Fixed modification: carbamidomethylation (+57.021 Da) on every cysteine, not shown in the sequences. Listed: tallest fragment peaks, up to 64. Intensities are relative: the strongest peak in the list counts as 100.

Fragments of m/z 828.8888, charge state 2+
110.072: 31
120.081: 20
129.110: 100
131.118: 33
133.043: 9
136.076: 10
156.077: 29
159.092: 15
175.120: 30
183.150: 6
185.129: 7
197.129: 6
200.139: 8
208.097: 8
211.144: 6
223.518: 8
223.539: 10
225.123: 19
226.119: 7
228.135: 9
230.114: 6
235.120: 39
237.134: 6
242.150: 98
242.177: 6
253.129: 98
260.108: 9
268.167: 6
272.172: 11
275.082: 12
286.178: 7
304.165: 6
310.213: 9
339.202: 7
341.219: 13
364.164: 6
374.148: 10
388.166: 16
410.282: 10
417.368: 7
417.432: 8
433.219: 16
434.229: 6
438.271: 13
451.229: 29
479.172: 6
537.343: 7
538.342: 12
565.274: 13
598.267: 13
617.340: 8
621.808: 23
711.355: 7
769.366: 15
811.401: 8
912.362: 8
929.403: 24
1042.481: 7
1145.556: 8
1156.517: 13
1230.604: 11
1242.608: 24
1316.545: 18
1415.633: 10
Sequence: LQVCNLCGFNPTPH (confidence 99%)
Molecular formula: C71H109N21O21S2 | Calculated monoisotopic mass: 1655.7548 Da | Matched intensity: 57% | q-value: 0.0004 | From protein: Protein bassoon (BSN, Q9UPA5) | Residues: 490-503 | Taxon: Homo sapiens | Cleavage: one end was not made by the enzyme | Order not fixed by the main ion series: L1-Q2, G8-F9, P11-T12
Ion assignments: 110.072: immonium H, 120.081: immonium F, 133.043: immonium C(cam), 156.077: y1, 200.139: int QV-CO, 225.123: b2-NH3, 228.135: int QV, 235.120: y2-H2O, 242.150: b2, 253.129: y2, 260.108: int VC, 275.082: int CN, 341.219: b3, 374.148: int VCN, 388.166: int QVC, 433.219: y4-H2O, 451.229: y4, 479.172: int CGFN, 565.274: y5, 598.267: b5-NH3, 711.355: b6-NH3, 769.366: y7, 912.362: y8-NH3, 929.403: y8, 1042.481: y9, 1156.517: y10, 1316.545: y11, 1415.633: y12

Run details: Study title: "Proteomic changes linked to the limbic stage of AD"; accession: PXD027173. Sampled organism(s): Homo sapiens. Sample conditions: material: brain tissue, entorhinal cortex; clinical group: Alzheimer's disease (Braak stage III-IV); extract: NAS-d3 chemical acetylation, unenriched peptides (global proteome and acetylome). The digesting enzyme was trypsin. MS2 spectra: HCD, acquired on Q Exactive HF.